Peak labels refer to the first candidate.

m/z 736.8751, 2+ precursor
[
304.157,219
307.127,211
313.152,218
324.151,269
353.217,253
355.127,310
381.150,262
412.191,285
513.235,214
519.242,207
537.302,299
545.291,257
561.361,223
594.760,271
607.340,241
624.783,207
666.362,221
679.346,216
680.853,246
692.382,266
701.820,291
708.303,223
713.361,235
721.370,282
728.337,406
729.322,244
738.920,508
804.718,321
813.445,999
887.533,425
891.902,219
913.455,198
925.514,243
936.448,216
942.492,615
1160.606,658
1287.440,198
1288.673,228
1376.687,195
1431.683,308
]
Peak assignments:
m/z 537.302: y4
m/z 813.445: y6
m/z 942.492: y7
m/z 545.291: y8^2+
m/z 1160.606: y9
m/z 1288.673: y10
m/z 313.152: b3
m/z 936.448: b8
m/z 679.346: y11-H2O^2+
Best match: PSQAFEYILYNK
Confidence in the match: very strong
Other contenders: none in contention
Precursor error: +0.6 ppm
Intensity explained: 31%
Organism: Mus musculus
Precursor neutral mass: 1471.736 Da
Residues whose order the peaks leave open: P1-S2, Y7-I8, L9-K12

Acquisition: The sample is from Mus musculus. Conditions of this sample: material: sperm from caudal epididymis; time: 8 weeks old; multiplexed genotypes: Tmem232 knockout and wild type. For digestion, trypsin was used. Mass spectrometer used: timsTOF Pro. Charge deconvolution was applied to those fragments whose charge was readable.